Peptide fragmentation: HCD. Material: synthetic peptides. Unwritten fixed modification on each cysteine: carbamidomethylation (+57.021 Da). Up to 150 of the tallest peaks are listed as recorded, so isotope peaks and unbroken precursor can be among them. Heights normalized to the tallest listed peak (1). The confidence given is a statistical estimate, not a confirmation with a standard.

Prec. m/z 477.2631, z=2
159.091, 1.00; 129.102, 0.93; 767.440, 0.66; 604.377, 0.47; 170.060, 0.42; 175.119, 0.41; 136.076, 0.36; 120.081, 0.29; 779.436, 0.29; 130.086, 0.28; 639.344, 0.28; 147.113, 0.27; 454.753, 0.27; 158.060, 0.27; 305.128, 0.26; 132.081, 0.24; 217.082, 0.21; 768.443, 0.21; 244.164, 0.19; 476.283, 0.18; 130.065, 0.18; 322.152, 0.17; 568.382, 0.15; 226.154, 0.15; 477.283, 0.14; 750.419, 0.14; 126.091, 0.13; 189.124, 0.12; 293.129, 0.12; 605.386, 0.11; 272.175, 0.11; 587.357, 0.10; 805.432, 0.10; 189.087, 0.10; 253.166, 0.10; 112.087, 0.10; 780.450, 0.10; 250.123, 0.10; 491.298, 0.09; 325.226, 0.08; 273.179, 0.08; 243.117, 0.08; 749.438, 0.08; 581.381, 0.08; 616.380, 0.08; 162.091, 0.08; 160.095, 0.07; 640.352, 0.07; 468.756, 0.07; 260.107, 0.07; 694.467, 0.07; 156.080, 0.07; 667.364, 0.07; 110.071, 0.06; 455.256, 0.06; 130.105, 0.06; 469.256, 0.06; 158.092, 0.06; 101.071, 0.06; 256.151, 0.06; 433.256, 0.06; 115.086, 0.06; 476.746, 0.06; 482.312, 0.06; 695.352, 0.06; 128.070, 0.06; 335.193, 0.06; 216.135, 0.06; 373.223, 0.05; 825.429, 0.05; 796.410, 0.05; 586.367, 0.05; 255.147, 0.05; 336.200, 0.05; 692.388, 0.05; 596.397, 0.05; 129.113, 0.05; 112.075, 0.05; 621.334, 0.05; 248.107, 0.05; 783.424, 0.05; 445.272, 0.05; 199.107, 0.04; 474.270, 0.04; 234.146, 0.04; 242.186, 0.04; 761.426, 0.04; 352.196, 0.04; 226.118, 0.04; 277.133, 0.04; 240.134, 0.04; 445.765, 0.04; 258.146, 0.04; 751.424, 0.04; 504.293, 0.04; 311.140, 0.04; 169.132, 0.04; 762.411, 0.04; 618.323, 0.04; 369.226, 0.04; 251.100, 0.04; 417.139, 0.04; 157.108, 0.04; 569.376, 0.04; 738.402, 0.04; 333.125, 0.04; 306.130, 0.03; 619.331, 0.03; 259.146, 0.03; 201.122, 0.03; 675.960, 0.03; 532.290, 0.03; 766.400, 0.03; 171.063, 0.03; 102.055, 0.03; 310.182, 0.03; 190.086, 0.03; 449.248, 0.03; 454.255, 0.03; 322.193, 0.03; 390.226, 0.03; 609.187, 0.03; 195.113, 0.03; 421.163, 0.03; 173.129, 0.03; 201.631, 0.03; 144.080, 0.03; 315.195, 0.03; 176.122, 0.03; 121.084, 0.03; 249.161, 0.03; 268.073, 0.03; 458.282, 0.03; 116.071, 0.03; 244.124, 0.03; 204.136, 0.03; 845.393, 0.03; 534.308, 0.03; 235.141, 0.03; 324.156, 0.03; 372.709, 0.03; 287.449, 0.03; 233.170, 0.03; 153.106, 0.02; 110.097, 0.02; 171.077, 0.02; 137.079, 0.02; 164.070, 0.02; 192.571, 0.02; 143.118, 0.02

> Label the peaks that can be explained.
147.113 is y1 | 234.146 is y2 | 335.193 is y3 | 491.298 is y4 | 604.377 is y5 | 767.440 is y6 | 129.102 is y1-H2O | 130.086 is y1-NH3 | 216.135 is y2-H2O | 474.270 is y4-NH3 | 586.367 is y5-H2O | 587.357 is y5-NH3 | 749.438 is y6-H2O | 750.419 is y6-NH3 | 322.152 is a2 | 468.756 is p-NH3++ | 433.256 is internal-YLR | 112.087 is imm. R-NH3 | 129.113 is imm. R | 136.076 is imm. Y | 159.091 is imm. W | 137.079 is imm. Y M+1 | 160.095 is imm. W M+1 | 469.256 is p-NH3++ M+1 | 751.424 is y6-NH3 M+1 | 768.443 is y6 M+1

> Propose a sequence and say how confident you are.
WYLRTSK
P(correct): 99%

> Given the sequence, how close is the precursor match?
The calculated m/z comes out at 477.2638, for an error of -1.5 ppm.

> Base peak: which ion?
The signal at m/z 159.091 corresponds to imm. W, namely the immonium ion of tryptophan.

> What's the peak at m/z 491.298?
Ion: y4. m/z: 491.298. Corresponds to the last 4 residues (RTSK), charge 1+.

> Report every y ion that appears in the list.
y1, y2, y3, y4, y5 and y6.